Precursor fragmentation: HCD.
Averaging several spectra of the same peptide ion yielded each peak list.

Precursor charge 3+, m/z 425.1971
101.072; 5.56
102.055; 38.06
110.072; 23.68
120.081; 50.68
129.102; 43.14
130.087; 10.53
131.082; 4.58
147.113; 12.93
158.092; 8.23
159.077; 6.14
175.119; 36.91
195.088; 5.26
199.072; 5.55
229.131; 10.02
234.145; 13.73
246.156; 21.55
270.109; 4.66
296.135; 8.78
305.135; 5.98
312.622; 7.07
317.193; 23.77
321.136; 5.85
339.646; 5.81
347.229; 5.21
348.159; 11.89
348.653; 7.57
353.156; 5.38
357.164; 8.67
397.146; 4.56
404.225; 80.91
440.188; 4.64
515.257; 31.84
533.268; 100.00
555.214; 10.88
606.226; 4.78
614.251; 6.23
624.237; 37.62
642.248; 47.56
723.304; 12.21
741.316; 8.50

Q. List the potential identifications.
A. GTHGSDSVESAAR
Assignment confidence: confident, 99%

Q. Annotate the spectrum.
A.
- Imm-E, 102.06
- Imm-H, 110.07
- a2, 131.08
- y1-NH3, 158.09
- b2, 159.08
- y1, 175.12
- int. HG, 195.09
- y2-NH3, 229.13
- y2, 246.16
- b3, 296.14
- b7-H2O++, 312.62
- y3, 317.19
- b4, 353.16
- int. HGSD, 397.15
- y4, 404.23
- b5, 440.19
- y5-H2O, 515.26
- y5, 533.27
- b6, 555.21
- a7, 614.25
- b7-H2O, 624.24
- b7, 642.25
- b8-H2O, 723.30
- b8, 741.32

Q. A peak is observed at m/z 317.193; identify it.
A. That peak, m/z 317.193, is y3: the last 3 residues (AAR), charge 1+.

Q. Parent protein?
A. Nucleoside diphosphate kinase (ndk, P0A763), residues 115 to 127.